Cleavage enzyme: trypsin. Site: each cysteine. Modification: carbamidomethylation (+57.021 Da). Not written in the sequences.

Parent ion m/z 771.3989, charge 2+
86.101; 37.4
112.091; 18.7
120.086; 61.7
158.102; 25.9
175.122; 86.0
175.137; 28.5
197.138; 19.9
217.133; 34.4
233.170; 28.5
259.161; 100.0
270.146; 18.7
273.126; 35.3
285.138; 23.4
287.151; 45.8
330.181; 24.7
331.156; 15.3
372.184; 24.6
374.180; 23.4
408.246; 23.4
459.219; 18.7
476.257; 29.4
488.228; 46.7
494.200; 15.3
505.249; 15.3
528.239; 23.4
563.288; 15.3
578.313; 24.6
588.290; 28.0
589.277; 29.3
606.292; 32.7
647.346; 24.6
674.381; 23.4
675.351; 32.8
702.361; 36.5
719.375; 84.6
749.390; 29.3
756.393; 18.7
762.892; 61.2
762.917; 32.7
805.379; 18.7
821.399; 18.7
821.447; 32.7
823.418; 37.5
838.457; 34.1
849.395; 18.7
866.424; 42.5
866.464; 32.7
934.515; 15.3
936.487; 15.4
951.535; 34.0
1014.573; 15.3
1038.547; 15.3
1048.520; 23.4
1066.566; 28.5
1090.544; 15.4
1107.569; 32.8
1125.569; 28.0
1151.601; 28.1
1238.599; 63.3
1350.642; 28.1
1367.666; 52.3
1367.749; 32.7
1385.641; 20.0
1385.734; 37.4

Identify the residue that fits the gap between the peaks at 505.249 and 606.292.
The step is 101.043; threonine (T) has residue mass 101.048 and matches it.

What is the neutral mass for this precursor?
That works out to 1540.783 Da: (m/z − 1.00728) × 2.

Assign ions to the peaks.
175.12: y1 | 476.26: y4 | 563.29: y5 | 823.42: y7 | 936.49: y8 | 1151.60: y10 | 1238.60: y11 | 1385.73: y12 | 505.25: b4 | 606.29: b5 | 719.38: b6 | 866.46: b7 | 1066.57: b9 | 1367.67: b12 | 273.13: y2-NH3 | 372.18: y3-NH3 | 459.22: y4-NH3 | 330.18: y6-NH3++ | 287.15: b2-NH3 | 374.18: b3-NH3 | 488.23: b4-NH3 | 588.29: b5-H2O | 589.28: b5-NH3 | 702.36: b6-NH3 | 849.40: b7-NH3 | 1048.52: b9-H2O | 1350.64: b12-NH3 | 675.35: b12-H2O++ | 838.46: a7 | 762.89: parent-NH3++

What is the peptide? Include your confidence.
* RFSNTLFLSSVDR 99%